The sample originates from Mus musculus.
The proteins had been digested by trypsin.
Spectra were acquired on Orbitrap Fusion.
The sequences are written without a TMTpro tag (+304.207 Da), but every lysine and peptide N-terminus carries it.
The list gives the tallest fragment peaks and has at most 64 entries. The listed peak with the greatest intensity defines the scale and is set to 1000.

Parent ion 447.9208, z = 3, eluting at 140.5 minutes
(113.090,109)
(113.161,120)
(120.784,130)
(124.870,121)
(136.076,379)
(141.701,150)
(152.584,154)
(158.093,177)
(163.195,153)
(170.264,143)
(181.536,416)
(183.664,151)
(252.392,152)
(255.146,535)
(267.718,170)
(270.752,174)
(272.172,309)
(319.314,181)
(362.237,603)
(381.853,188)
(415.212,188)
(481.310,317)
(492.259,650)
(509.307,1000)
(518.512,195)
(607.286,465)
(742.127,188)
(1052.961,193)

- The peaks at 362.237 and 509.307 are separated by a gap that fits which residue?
  That is a gap of 147.070, so it matches phenylalanine (F) (residue mass 147.068).

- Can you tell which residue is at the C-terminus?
  Arginine, written R.

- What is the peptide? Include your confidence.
  1. GFLIDGYPR, very high

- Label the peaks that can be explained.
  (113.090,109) ?
(113.161,120) ?
(120.784,130) ?
(124.870,121) ?
(136.076,379) Imm-Y
(141.701,150) ?
(152.584,154) ?
(158.093,177) y1-NH3
(163.195,153) ?
(170.264,143) ?
(181.536,416) ?
(183.664,151) ?
(252.392,152) ?
(255.146,535) y2-NH3
(267.718,170) ?
(270.752,174) ?
(272.172,309) y2
(319.314,181) ?
(362.237,603) b1
(381.853,188) ?
(415.212,188) ?
(481.310,317) a2
(492.259,650) y4
(509.307,1000) b2
(518.512,195) ?
(607.286,465) y5
(742.127,188) ?
(1052.961,193) ?

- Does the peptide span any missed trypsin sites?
  Missed cleavages: none.

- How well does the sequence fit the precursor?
  Calc. m/z 447.9211, error -0.6 ppm.